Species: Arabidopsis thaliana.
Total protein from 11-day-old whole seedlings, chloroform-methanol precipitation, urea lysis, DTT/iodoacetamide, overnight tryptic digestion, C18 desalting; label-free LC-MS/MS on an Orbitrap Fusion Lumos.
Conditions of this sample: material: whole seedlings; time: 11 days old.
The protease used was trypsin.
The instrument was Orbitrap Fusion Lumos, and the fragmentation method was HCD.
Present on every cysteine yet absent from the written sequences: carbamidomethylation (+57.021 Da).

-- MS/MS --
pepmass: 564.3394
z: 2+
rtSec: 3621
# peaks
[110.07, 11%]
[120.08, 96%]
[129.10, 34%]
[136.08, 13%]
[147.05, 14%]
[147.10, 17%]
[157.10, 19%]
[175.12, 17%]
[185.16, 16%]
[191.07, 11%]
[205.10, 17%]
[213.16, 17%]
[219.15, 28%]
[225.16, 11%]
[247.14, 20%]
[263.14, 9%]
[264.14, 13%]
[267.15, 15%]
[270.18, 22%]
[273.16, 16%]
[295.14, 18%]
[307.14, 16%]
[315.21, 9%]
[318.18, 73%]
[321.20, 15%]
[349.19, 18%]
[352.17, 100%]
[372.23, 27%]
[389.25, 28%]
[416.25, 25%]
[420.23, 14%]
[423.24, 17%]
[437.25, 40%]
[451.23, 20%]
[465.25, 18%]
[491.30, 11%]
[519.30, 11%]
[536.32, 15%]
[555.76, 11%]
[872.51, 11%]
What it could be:
1. [Carbamyl]-IVTEILPATK (0.40)
Measured neutral mass: 1126.664 Da
Annotated peaks: 129.10 is a1, 157.10 is b1, 416.25 is y4, 872.51 is y8